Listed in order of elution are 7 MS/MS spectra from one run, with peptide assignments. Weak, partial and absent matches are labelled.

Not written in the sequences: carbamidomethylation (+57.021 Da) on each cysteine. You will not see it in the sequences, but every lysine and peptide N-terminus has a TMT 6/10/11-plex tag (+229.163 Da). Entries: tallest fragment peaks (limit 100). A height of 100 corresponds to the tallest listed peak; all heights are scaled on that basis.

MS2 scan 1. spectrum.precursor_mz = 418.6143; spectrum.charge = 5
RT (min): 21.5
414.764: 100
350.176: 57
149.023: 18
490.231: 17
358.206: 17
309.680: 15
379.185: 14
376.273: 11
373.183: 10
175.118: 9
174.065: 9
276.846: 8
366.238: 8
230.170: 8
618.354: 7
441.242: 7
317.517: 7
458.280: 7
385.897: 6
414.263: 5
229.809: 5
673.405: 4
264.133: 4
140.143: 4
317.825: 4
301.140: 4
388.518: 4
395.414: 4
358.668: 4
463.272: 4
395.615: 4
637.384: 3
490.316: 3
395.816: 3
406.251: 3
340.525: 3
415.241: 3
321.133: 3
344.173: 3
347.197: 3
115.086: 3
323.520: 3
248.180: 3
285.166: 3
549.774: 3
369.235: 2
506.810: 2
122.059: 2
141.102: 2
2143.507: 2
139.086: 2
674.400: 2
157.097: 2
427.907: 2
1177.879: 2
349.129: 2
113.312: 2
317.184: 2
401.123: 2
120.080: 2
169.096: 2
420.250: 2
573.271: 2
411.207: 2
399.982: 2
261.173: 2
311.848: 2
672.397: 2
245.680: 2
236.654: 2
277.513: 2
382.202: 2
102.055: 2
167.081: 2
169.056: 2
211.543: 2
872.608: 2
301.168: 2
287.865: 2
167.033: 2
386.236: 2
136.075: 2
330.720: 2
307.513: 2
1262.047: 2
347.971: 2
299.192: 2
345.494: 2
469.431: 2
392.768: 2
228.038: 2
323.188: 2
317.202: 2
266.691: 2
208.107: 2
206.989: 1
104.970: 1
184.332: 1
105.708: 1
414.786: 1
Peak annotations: y1 +R at 175.118 | y2++ +K at 266.691 | y3++ +Q at 330.720 | y4++ +A at 366.238 | y5++ +P at 414.764 | y5+++ at 276.846 | y6++ +S at 458.280 | y7++ +P at 506.810 | b3++ +RYS[Phospho] at 358.668 | y5-NH3++ at 406.251 | b3-H3PO4 at 618.354 | b3-H3PO4++ at 309.680 | b4-H3PO4++ at 358.206 | b6-H3PO4++ at 490.231 | immonium Y at 136.075 | intact tag at 230.170
Match: RYS[Phospho]PPS[Phospho]PSPAQKR (prob. 99%)
Mods: phosphorylation on S3 and phosphorylation on S6; Cleavages seen: 8 of 12; Protein's organism: Danio rerio; Residues the ladder does not order: R1-S3, P4-S6

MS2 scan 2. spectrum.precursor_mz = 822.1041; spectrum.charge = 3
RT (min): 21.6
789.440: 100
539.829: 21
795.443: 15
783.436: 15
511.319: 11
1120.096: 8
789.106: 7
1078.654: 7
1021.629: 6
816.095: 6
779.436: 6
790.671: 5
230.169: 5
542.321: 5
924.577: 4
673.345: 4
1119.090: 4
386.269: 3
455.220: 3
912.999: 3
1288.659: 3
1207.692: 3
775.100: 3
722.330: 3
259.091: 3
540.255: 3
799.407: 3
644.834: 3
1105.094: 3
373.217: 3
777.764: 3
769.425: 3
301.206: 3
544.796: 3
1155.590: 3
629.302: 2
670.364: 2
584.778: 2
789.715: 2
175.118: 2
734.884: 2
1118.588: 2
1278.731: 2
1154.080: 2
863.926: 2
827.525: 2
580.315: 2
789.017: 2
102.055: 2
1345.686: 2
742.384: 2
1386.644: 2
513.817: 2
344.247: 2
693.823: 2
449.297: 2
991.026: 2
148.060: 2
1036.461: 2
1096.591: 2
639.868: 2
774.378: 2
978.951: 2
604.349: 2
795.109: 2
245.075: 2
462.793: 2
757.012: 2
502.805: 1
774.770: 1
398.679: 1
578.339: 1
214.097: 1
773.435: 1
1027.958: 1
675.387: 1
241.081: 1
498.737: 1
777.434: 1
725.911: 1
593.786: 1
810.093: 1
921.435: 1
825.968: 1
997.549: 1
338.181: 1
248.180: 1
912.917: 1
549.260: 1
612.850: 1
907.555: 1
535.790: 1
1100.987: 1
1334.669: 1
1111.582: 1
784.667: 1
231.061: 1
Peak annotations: y1 +R at 175.118 | y3 +PT at 373.217 | y5 +PK at 827.525 | y6 +P at 924.577 | y6++ at 462.793 | y7 +P at 1021.629 | y7++ at 511.319 | y8 +G at 1078.654 | y8++ at 539.829 | y9 +E at 1207.692 | y9++ at 604.349 | y10 +A at 1278.731 | y10++ at 639.868 | y11++ +A at 675.387 | y12++ +T at 725.911 | y13++ +S at 769.425 | y14++ +I at 825.968 | y16++ +SS at 912.999 | b1 +R at 386.269 | b9++ at 593.786 | b10++ +A at 629.302 | b11 +E at 1386.644 | b11++ at 693.823 | b12++ +G at 722.330 | y6-NH3 at 907.555 | y7-NH3++ at 502.805 | y18-H3PO4++ at 991.026 | b3-H3PO4 at 542.321 | b5-H2O++ at 398.679 | b6-H2O++ at 455.220 | b7-H2O++ at 498.737 | b8-H2O++ at 549.260 | b9-H3PO4++ at 544.796 | b9-H2O++ at 584.778 | b10-H3PO4++ at 580.315 | b11-H3PO4 at 1288.659 | b11-H3PO4++ at 644.834 | b12-H3PO4 at 1345.686 | b12-H3PO4++ at 673.345 | b16-H3PO4++ at 997.549 | b18-H3PO4++ at 1096.591 | prec-H3PO4+++ at 789.440 | prec-H2O+++ at 816.095 | immonium E at 102.055 | intact tag at 230.169
Match: RSS[Phospho]SSISTAAEGPPPKPTR (prob. 50%) or RS[Phospho]SSSISTAAEGPPPKPTR (prob. 30%) or RSSSS[Phospho]ISTAAEGPPPKPTR (prob. 10%) or RSSS[Phospho]SISTAAEGPPPKPTR (prob. 5%)
Protein's organism: Danio rerio

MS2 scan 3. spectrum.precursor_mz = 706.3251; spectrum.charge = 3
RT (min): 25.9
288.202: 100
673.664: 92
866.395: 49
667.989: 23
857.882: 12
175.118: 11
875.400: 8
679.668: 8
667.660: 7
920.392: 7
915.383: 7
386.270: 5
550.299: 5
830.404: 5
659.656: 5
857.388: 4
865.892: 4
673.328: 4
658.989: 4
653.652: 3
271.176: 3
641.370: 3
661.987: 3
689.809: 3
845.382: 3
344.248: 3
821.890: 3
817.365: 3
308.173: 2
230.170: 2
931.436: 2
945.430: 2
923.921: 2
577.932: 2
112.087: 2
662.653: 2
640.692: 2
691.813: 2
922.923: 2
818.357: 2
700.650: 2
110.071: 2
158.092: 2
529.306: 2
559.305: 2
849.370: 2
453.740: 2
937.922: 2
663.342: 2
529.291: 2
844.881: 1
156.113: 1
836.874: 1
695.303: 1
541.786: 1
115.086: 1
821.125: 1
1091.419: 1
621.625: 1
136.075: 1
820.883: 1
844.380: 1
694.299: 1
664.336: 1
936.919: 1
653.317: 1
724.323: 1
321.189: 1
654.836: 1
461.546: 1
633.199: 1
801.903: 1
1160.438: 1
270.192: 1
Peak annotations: y1 +R at 175.118 | y2 +L at 288.202 | y5 +MCD at 694.299 | y7 +PE at 920.392 | y12++ at 689.809 | b1 +R at 386.270 | b13++ at 915.383 | y1-NH3 at 158.092 | y2-H2O at 270.192 | y2-NH3 at 271.176 | y13-H3PO4++ at 724.323 | y14-H3PO4++ at 817.365 | b3-H3PO4 at 641.370 | b3-H3PO4++ at 321.189 | b8-H3PO4++ at 550.299 | b10-H3PO4++ at 663.342 | b13-H3PO4++ at 866.395 | prec-H3PO4+++ at 673.664 | prec-NH3+++ at 700.650 | int(PEMCD) at 633.199 | immonium R-NH3 at 112.087 | intact tag at 230.170
Match: RWS[Phospho]TSGGRPEMCDLR (prob. 95%)
Mods: phosphorylation on S3; Cleavages seen: 6 of 14; Protein's organism: Danio rerio; Residues the ladder does not order: W2-S3, T4-R8, P9-E10, M11-D13

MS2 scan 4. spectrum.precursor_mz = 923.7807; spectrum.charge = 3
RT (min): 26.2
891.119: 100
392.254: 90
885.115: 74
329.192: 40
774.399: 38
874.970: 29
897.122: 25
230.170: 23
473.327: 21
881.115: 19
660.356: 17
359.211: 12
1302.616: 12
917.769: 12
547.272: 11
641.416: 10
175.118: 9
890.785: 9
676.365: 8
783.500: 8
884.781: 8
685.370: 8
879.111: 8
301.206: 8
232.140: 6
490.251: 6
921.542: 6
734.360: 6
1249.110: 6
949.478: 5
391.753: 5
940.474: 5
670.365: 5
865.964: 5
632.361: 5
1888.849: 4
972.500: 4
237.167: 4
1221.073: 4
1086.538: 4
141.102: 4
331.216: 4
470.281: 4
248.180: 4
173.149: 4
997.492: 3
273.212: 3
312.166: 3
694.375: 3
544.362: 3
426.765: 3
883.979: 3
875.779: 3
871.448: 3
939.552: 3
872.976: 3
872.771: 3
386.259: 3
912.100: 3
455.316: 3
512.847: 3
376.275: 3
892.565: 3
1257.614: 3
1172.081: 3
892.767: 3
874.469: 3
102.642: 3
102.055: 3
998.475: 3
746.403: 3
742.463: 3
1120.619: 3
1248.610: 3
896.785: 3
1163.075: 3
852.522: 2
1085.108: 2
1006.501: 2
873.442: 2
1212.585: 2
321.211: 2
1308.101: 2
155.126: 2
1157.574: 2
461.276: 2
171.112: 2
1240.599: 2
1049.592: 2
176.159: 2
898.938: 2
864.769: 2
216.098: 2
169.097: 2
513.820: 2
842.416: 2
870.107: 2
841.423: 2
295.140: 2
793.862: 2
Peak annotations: y1 +R at 175.118 | y2 +G at 232.140 | y3 +P at 329.192 | y5 +PK at 783.500 | y5++ at 392.254 | y11++ at 734.360 | y16++ at 998.475 | b1 +E at 359.211 | b2 +M at 490.251 | b3 +G at 547.272 | b4 +I at 660.356 | b5 +N at 774.399 | b6 +P at 871.448 | b7 +T at 972.500 | b8 +N at 1086.538 | b10 +TD at 1302.616 | b18++ at 1221.073 | y3-NH3 at 312.166 | y6-H3PO4 at 852.522 | y6-H3PO4++ at 426.765 | y7-H3PO4 at 939.552 | y7-H3PO4++ at 470.281 | y11-H3PO4++ at 685.370 | y16-H3PO4++ at 949.478 | y17-H3PO4++ at 1006.501 | b16-H3PO4 at 1888.849 | b18-H3PO4++ at 1172.081 | b20-H3PO4++ at 1249.110 | a1 at 331.216 | a4 at 632.361 | a5 at 746.403 | prec-H3PO4+++ at 891.119 | prec-H2O+++ at 917.769 | int(GI) at 171.112 | int(TN) at 216.098 | int(PK) at 455.316 | immonium E at 102.055 | intact tag at 230.170
Match: EMGINPTNTDSNTQSS[Phospho]PKPGR (prob. 98%)
Mods: phosphorylation on S16; Cleavages seen: 13 of 20; Protein's organism: Danio rerio; Residues the ladder does not order: T9-D10, S11-S16, P17-K18

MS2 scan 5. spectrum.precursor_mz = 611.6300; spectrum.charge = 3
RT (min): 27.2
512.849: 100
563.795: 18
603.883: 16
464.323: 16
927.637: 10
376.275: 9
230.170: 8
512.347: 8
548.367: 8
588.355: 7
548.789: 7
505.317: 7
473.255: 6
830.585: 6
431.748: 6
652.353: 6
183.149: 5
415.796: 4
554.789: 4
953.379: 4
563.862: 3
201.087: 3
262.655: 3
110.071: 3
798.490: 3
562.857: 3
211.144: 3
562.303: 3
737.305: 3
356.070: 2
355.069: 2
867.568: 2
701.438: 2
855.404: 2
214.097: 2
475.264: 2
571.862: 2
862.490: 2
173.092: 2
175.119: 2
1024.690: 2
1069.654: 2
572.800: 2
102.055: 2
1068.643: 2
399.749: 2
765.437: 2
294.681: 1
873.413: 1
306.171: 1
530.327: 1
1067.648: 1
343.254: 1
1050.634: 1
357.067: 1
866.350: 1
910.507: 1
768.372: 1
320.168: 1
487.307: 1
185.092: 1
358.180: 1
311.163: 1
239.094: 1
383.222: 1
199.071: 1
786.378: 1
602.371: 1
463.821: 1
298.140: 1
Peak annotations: y1 +K at 376.275 | y2 +E at 505.317 | y3 +M[Oxidation] at 652.353 | y4 +L at 765.437 | y4++ at 383.222 | y5 +P at 862.490 | y5++ at 431.748 | y6++ +S at 475.264 | y2-H2O at 487.307 | y3-CH4SO at 588.355 | y4-CH4SO at 701.438 | y5-CH4SO at 798.490 | y5-CH4SO++ at 399.749 | b3-H3PO4 at 473.255 | b5-H2O at 737.305 | b6-H3PO4 at 786.378 | b6-H2O at 866.350 | b7-H3PO4 at 873.413 | b7-H2O at 953.379 | immonium E at 102.055 | intact tag at 230.170
Match: SSS[Phospho]PSESPLM[Oxidation]EK (prob. 70%) or SS[Phospho]SPSESPLM[Oxidation]EK (prob. 15%)
Protein's organism: Danio rerio

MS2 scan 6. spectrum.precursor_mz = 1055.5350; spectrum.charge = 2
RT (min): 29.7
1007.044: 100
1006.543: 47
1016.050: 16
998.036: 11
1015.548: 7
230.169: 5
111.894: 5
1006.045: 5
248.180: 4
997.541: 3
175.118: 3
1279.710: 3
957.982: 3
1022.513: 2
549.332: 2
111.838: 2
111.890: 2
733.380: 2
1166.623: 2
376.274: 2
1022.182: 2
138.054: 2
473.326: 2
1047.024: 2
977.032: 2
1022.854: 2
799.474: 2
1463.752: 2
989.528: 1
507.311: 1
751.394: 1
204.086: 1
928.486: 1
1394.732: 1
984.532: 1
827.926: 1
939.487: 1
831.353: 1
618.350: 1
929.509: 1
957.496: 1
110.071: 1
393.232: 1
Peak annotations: y1 +R at 175.118 | y8 at 799.474 | y11 +HTE at 1166.623 | y12 +I at 1279.710 | y13 +D at 1394.732 | b1 +Y at 393.232 | b2 +R at 549.332 | b4 +S[Phospho]D at 831.353 | y14-H3PO4 at 1463.752 | b3-H3PO4 at 618.350 | b4-H3PO4 at 733.380 | prec-H3PO4++ at 1006.543 | prec-NH3++ at 1047.024 | immonium H at 110.071 | intact tag at 230.169 | prec-H3PO4++ 13C at 1007.044
Match: YRS[Phospho]DIHTEAVQAALAR (prob. 90%)
Mods: phosphorylation on S3; Cleavages seen: 7 of 15; Protein's organism: Danio rerio; Residues the ladder does not order: H6-E8, A9-A15

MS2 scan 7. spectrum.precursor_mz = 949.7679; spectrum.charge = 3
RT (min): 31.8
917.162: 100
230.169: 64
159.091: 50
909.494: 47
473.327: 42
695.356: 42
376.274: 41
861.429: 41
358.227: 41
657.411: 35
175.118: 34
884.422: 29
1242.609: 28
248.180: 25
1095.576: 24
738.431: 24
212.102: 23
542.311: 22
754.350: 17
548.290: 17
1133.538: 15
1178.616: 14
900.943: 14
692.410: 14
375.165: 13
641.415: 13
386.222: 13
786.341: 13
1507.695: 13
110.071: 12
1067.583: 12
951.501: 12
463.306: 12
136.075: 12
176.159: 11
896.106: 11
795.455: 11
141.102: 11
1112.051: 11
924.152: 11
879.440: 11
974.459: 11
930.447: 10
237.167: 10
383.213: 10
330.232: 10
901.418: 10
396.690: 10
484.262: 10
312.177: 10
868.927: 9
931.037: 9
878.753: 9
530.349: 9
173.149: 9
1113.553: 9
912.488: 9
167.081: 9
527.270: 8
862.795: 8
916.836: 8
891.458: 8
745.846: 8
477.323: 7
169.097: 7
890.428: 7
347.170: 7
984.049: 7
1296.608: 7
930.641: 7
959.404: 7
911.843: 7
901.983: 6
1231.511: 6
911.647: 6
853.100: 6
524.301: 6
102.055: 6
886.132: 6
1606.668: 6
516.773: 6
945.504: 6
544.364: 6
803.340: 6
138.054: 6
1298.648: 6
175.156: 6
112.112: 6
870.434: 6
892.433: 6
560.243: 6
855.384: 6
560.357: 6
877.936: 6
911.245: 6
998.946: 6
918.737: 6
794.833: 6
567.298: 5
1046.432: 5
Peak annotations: y1 +R at 175.118 | y2 +H at 312.177 | y3 +A at 383.213 | y4 +T at 484.262 | y6 +PN at 695.356 | y8 +PS[Phospho] at 959.404 | y9 +S at 1046.432 | y11 +GQ at 1231.511 | y14++ +PNY at 803.340 | b1 +Q at 358.227 | b3 +PS at 542.311 | b5 +PV at 738.431 | b6 +G at 795.455 | b7 +N at 909.494 | b8 +W at 1095.576 | b9 +M[Oxidation] at 1242.609 | y8-H3PO4 at 861.429 | y11-H3PO4 at 1133.538 | y12-H3PO4 at 1296.608 | y14-H3PO4 at 1507.695 | y14-H3PO4++ at 754.350 | y14-NH3++ at 794.833 | b3-H2O at 524.301 | b9-CH4SO at 1178.616 | a1 at 330.232 | a8 at 1067.583 | int(PNY) at 375.165 | int(PNYGQ) at 560.243 | immonium H at 110.071 | immonium Y at 136.075 | immonium W at 159.091 | intact tag at 230.169
Match: QPSPVGNWM[Oxidation]PNYGQSPS[Phospho]PNTAHR (prob. 95%) or QPSPVGNWM[Oxidation]PNYGQS[Phospho]PSPNTAHR (prob. 5%)
Mods: oxidation on M9 and phosphorylation on S17; Cleavages seen: 15 of 22; Protein's organism: Danio rerio; Residues the ladder does not order: P2-S3, P4-V5, P10-Y12, G13-Q14, P16-S17, P18-N19

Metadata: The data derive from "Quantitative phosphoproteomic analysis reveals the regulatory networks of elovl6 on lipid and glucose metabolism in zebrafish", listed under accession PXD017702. Organism(s): Danio rerio. Sample conditions: material: liver; extract: IMAC phosphopeptide enrichment; tmt mix: wild type and elovl6 knockout livers. Digested with trypsin. Run on Q Exactive Plus, fragmented with HCD.